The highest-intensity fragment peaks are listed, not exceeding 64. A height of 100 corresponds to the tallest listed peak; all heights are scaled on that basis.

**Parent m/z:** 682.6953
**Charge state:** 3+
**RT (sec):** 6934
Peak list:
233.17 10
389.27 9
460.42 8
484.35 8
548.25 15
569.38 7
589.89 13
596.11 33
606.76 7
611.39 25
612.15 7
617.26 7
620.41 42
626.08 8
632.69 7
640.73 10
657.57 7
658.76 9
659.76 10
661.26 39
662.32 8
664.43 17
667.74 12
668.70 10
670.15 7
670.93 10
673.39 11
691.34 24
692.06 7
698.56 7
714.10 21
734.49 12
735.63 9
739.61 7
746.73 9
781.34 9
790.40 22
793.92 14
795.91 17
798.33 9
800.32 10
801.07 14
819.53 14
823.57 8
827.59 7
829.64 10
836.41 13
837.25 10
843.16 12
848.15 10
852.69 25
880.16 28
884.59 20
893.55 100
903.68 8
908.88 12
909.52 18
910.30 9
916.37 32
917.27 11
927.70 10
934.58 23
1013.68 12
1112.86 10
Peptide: FLPDKAIDLVDQAC[Carbamidomethyl]ATIR (secure, 99%)
Modifications: carbamidomethylation on C14
Elemental formula: C90H148N24O28S
Theoretical neutral mass: 2045.0616 Da
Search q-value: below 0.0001
Labelled peaks: a2 at 233.17; y3 at 389.27; y4 at 460.42; y16+++ at 596.11; y5 at 620.41; y6-H2O at 673.39; y6 at 691.34; b13++ at 714.10; b14++ at 793.92; y7 at 819.53; b15++ at 829.64; b16++ at 880.16; y16-H2O++ at 884.59; y16++ at 893.55; b17-H2O++ at 927.70; y8 at 934.58; b9 at 1013.68; b10 at 1112.86

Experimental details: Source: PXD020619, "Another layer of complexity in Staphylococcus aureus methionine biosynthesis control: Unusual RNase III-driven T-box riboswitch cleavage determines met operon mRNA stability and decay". The sample derives from Staphylococcus aureus subsp. aureus str. Newman. Digestion enzyme: trypsin. Fragmentation method: CID. Low-resolution MS/MS; allow 0.5 m/z on fragment masses.